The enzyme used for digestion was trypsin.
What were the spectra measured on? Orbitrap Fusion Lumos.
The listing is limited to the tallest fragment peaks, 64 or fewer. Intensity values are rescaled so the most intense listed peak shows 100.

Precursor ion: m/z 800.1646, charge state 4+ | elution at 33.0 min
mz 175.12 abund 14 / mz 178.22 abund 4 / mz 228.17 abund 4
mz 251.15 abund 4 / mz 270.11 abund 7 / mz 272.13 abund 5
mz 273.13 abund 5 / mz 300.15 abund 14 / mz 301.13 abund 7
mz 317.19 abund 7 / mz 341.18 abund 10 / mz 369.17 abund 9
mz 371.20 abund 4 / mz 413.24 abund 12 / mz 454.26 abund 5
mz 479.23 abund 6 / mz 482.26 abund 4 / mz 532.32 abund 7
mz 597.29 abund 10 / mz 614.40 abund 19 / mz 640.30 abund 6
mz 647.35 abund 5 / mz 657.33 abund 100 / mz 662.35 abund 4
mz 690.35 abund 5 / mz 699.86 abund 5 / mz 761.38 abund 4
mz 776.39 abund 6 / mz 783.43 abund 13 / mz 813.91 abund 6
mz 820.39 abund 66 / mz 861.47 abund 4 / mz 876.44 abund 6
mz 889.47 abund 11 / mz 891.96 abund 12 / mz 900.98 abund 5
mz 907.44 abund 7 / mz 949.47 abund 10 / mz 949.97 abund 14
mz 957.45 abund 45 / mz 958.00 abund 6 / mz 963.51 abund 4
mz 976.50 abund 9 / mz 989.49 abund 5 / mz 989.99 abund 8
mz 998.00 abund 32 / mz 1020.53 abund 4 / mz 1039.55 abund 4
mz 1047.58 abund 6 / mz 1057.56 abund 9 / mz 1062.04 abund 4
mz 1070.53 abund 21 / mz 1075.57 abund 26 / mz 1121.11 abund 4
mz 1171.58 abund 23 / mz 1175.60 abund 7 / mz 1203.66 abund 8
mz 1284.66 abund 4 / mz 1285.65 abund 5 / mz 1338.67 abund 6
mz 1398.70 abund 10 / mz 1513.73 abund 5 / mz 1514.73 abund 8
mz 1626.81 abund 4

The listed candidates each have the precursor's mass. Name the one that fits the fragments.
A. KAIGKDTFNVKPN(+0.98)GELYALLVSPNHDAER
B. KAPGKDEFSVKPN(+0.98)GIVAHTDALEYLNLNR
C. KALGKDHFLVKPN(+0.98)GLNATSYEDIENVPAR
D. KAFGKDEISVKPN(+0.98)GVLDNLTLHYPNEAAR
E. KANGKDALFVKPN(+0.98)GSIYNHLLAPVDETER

D, which is KAFGKDEISVKPN(+0.98)GVLDNLTLHYPNEAAR.

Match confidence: 99%
Labelled peaks:
y1	175.12
y3	317.19
y6	657.33
y7	820.39
y8	957.45
y8^2+	479.23
y9	1070.53
y10	1171.58
y11	1284.66
y12	1398.70
y12^2+	699.86
y13	1513.73
y14	1626.81
y14^2+	813.91
y16^2+	891.96
y17^2+	949.47
y18^2+	998.00
y19^2+	1062.04
b5	532.32
b6	647.35
b7	776.39
b8	889.47
b9	976.50
b10	1075.57
b11	1203.66
b21^2+	1121.11
y6-NH3	640.30
y18-NH3^2+	989.49
b10-H2O	1057.56
a10	1047.58
internal VK	228.17
internal LH	251.15
internal PN(+0.98)G	270.11
internal HY-CO	273.13
internal HY	301.13
internal KPN(+0.98)	341.18
internal PN(+0.98)GV	369.17
internal PN(+0.98)GVL	482.26
internal PN(+0.98)GVLD	597.29
y17^2+ 13C	949.97
y18-NH3^2+ 13C	989.99
y11 13C	1285.65
y13 13C	1514.73